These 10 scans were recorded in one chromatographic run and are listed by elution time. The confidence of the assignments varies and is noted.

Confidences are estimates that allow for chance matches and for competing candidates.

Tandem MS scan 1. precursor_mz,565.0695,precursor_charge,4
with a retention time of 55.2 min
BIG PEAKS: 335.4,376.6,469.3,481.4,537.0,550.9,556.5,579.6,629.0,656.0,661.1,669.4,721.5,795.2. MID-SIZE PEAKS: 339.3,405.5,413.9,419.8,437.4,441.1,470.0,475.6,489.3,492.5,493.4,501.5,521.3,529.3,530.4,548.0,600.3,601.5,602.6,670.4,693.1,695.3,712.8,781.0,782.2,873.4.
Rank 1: [TMT6plex]-HQSLGGQYGVQGFPT[Dehydrated]IK[TMT6plex], probability 0.85
Mass error: +3.0 ppm
Fragment ions: 335.4: y4++; 339.3: a1; 437.4: y6++; 469.3: b7++; 489.3: y2; 501.5: y7++; 550.9: y8++ or b8++; 579.6: y9++ or b9++; 629.0: b10++; 661.1: y10++; 669.4: y4; 670.4: y4 isotope; 693.1: b11++; 695.3: b4; 721.5: b12++; 795.2: b13++

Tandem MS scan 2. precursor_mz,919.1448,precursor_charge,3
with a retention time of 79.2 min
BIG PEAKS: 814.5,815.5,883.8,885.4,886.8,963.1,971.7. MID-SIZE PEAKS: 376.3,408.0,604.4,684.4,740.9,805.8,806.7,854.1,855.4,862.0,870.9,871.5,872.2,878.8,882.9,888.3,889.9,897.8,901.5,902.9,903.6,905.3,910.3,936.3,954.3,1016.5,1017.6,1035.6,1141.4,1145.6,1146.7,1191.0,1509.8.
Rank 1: WK[TMT6plex]AANEAGYFNEEMAPIEVK[TMT6plex], probability 0.99
Mass error: +1.2 ppm
Fragment ions: 376.3: y1; 408.0: y5++; 604.4: y3; 684.4: b10++; 805.8: b12++; 814.5: y5; 815.5: y5 isotope; 870.9: b13++; 878.8: y13++; 885.4: y6; 901.5: a6; 905.3: y14-H2O++ or y14-NH3++; 936.3: b14++; 971.7: b15++; 1016.5: y7; 1017.6: y7 isotope; 1035.6: y16++; 1141.4: b18++; 1145.6: y8; 1146.7: y8 isotope; 1191.0: b19++

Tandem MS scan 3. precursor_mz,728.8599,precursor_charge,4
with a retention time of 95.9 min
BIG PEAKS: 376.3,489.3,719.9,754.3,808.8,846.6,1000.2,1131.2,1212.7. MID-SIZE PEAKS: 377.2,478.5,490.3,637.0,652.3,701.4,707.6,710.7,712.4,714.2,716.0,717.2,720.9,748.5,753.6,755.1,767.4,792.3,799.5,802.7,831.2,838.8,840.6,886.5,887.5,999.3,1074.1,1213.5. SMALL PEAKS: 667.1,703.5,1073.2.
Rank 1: [TMT6plex]-GEYNVYSTFQSHEPEFDYLK[TMT6plex] with an M+1 precursor, probability 0.40; alternatively [TMT6plex]-GEYNVYSTFQ[Deamidated]SHEPEFDYLK[TMT6plex], probability 0.05; alternatively [TMT6plex]-GEYN[Deamidated]VYSTFQSHEPEFDYLK[TMT6plex], probability 0.05
Fragment ions (best match): 376.3: y1; 377.2: y1 isotope; 489.3: y2; 490.3: y2 isotope; 652.3: y3; 707.6: y15+++; 753.6: b11++; 767.4: y4; 792.3: b5; 886.5: b13++; 1073.2: b16++

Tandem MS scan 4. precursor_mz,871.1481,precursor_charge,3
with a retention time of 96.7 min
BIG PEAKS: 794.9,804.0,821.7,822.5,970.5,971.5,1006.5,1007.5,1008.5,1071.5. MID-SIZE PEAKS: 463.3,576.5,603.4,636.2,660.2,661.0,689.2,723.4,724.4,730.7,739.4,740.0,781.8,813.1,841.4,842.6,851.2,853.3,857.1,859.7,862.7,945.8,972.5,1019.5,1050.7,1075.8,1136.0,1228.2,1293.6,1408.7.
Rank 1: [TMT6plex]-AVLTVQEPHDGTQPWFISK[TMT6plex], probability 0.99
Mass error: +0.5 ppm
Fragment ions: 463.3: y2; 660.2: b10++; 689.2: b11++; 723.4: y4; 739.4: b12++; 794.9: b13-H2O++ or b13-NH3++; 821.7: y12++; 841.4: b6; 970.5: b7; 1006.5: y6

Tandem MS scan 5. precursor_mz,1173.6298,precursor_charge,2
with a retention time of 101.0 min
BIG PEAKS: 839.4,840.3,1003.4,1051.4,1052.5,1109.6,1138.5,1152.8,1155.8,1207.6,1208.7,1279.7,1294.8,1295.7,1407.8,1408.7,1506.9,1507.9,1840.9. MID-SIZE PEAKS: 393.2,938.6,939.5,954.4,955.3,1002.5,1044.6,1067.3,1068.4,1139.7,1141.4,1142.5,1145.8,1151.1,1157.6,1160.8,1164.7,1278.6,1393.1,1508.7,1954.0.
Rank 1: [TMT6plex]-YLGGSSC[Carbamidomethyl]IAGVLVPVQGEPGR with an M+1 precursor, probability 0.85
Fragment ions: 393.2: b1; 839.4: y8; 938.6: y9; 939.5: y9 isotope; 954.4: b7; 1051.4: y10; 1052.5: y10 isotope; 1067.3: b8; 1068.4: b8 isotope; 1138.5: b9; 1139.7: b9 isotope; 1207.6: y12; 1278.6: y13; 1294.8: b11; 1295.7: b11 isotope; 1407.8: b12; 1408.7: b12 isotope; 1506.9: b13

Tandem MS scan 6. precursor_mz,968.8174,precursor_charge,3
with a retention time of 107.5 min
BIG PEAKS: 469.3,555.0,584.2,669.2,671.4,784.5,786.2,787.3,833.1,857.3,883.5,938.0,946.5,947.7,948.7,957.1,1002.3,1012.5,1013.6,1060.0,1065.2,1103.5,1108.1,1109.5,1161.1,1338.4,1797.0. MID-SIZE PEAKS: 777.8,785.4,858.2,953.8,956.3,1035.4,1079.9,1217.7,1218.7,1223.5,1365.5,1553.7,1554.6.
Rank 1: [TMT6plex]-TVAGIIVEPIQSEGGDN[Deamidated]HASDDFFR, probability 0.35; alternatively [TMT6plex]-TVAGIIVEPIQ[Deamidated]SEGGDNHASDDFFR, probability 0.30; alternatively [TMT6plex]-TVAGIIVEPIQSEGGDNHASDDFFR with an M+1 precursor, probability 0.15
Fragment ions (best match): 469.3: y3; 584.2: y4; 671.4: b5; 777.8: y14++; 784.5: b6; 785.4: b6 isotope; 786.2: y6; 787.3: y6 isotope; 857.3: y7; 858.2: y7 isotope; 883.5: b7; 938.0: y17-H2O++; 956.3: b17++; 1002.3: y18-H2O++; 1012.5: b8; 1013.6: b8 isotope; 1060.0: b19++; 1103.5: b20++; 1109.5: y9 or b9; 1161.1: b21++; 1218.7: b22++; 1338.4: y12; 1365.5: b24++; 1554.6: y14

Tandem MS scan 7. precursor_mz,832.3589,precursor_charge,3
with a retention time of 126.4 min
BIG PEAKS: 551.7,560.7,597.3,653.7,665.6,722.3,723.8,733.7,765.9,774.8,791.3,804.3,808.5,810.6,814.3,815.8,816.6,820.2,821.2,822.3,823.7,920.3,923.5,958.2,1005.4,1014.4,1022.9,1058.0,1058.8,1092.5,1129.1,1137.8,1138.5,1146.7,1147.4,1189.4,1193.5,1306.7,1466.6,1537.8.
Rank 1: [TMT6plex]-LDGLYEC[Carbamidomethyl]ILC[Carbamidomethyl]AC[Carbamidomethyl]C[Carbamidomethyl]STSC[Carbamidomethyl]PS, probability 0.90
Mass error: +1.6 ppm
Termini: one end was not made by the enzyme
Fragment ions: 653.7: b9++; 733.7: b10++; 791.3: b5; 920.3: b6; 958.2: y8; 1014.4: b15-H2O++; 1058.0: b16-H2O++; 1137.8: b17-H2O++; 1146.7: b17++; 1189.4: y10; 1193.5: b8; 1306.7: b9; 1466.6: b10; 1537.8: b11

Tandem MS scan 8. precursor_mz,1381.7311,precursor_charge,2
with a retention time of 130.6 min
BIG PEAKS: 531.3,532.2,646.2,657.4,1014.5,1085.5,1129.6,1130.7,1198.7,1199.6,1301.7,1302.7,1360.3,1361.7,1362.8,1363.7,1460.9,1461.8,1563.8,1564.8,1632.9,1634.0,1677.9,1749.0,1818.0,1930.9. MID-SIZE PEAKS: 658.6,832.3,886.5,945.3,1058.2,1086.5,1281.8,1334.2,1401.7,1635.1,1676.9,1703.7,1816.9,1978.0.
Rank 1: [TMT6plex]-GLAADQTQALYVGDAILSVN[Deamidated]GADLR with an M+1 precursor, probability 0.90
Fragment ions: 531.3: y5; 532.2: y5 isotope; 646.2: y6; 657.4: b5; 658.6: b5 isotope; 832.3: y8; 886.5: b7; 945.3: y9; 1014.5: b8; 1085.5: b9; 1086.5: b9 isotope; 1129.6: y11; 1130.7: y11 isotope; 1198.7: b10; 1301.7: y13; 1302.7: y13 isotope; 1361.7: b11; 1460.9: b12; 1563.8: y15; 1632.9: b14; 1676.9: y16; 1703.7: b15; 1816.9: b16

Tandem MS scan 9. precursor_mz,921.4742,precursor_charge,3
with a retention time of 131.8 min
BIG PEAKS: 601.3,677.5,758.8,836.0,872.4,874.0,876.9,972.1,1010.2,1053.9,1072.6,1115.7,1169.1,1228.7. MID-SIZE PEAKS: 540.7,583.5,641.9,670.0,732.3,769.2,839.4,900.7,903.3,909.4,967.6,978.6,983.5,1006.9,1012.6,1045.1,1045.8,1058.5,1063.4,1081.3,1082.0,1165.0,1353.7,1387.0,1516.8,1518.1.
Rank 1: [TMT6plex]-EFSFVQLSDAYST[Dehydrated]GSSLMPQK[TMT6plex], probability 0.10; alternatively [TMT6plex]-EFSFVQLSDAYSTGS[Dehydrated]SLMPQK[TMT6plex], probability 0.10; alternatively [TMT6plex]-EFSFVQLSDAYS[Dehydrated]TGSSLMPQK[TMT6plex], probability 0.10; alternatively [TMT6plex]-EFSFVQLSDAYSTGSS[Dehydrated]LMPQK[TMT6plex], probability 0.10
Fragment ions (best match): 583.5: y3-H2O; 601.3: y3; 641.9: b9++; 677.5: b10++; 732.3: y4; 758.8: b11++; 839.4: b5; 872.4: b14++; 967.6: b6; 1006.9: b17-H2O++; 1058.5: y8-H2O; 1072.6: b18-H2O++; 1082.0: b18++; 1228.7: y10-H2O; 1353.7: b10; 1516.8: b11

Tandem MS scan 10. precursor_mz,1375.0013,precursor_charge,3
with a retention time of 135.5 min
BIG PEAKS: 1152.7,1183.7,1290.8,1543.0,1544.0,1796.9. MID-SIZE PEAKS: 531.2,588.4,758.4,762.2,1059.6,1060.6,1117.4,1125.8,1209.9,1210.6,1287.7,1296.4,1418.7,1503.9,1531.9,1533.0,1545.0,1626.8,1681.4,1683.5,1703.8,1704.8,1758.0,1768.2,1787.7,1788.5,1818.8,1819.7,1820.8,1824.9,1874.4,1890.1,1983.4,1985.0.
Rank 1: [TMT6plex]-DADC[Carbamidomethyl]APEEAVMIGDDC[Carbamidomethyl]RDDVDGAQNIGMLGILVK[TMT6plex] with an M+2 precursor, probability 0.60; alternatively [TMT6plex]-DADC[Carbamidomethyl]APEEAVMIGDDC[Carbamidomethyl]RDDVDGAQN[Deamidated]IGMLGILVK[TMT6plex] with an M+1 precursor, probability 0.20; alternatively [TMT6plex]-DADC[Carbamidomethyl]APEEAVMIGDDC[Carbamidomethyl]RDDVDGAQ[Deamidated]NIGMLGILVK[TMT6plex] with an M+1 precursor, probability 0.05
Fragment ions (best match): 531.2: b3; 588.4: y3; 758.4: y5; 762.2: b5; 1059.6: y8; 1060.6: y8 isotope; 1117.4: b8; 1125.8: b18++; 1209.9: y20++; 1287.7: b10; 1418.7: b11; 1503.9: a12; 1531.9: b26++ or b12; 1543.0: y13; 1703.8: b14; 1704.8: b14 isotope; 1818.8: b15

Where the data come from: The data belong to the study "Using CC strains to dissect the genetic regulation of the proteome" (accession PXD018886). The biological material was derived from Mus musculus. The sample: material: liver; strain: Collaborative Cross inbred strains (mixed); mixed: 10 Collaborative Cross mice of both sexes plus pooled reference channel. Digestion: trypsin. Setup: Orbitrap Fusion Lumos, CID. Expect fragment mass errors of up to 0.5 m/z.